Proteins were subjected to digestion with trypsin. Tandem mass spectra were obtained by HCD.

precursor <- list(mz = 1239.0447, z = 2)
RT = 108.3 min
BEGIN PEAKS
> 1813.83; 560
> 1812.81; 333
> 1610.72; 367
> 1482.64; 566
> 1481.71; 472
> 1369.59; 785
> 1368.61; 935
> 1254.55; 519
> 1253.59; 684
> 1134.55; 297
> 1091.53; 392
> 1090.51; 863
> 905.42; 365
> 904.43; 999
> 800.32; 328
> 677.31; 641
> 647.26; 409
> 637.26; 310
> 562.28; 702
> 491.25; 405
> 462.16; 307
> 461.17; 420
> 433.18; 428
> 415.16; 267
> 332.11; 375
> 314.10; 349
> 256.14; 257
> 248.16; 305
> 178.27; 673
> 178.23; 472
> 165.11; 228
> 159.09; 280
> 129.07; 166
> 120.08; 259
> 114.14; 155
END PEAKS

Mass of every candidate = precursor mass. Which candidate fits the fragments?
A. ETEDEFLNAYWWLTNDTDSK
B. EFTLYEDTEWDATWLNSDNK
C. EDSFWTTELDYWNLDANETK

Candidate C. Compare the matched b and y ions: 0 for A, 1 for B and 12 for C.

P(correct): 0.99
Identified fragments:
| m/z | ion |
|---|---|
| 248.16 | y2 +TK |
| 491.25 | y4 +NE |
| 562.28 | y5 +A |
| 677.31 | y6 +D |
| 904.43 | y8 +NL |
| 1090.51 | y9 +W |
| 1253.59 | y10 +Y |
| 1368.61 | y11 +D |
| 1481.71 | y12 +L |
| 1610.72 | y13 +E |
| 1812.81 | y15 +TT |
| 332.11 | b3 +EDS |
| 314.10 | b3-H2O |
| 461.17 | b4-H2O |
| 647.26 | b5-H2O |
| 120.08 | Imm-F |
| 159.09 | Imm-W |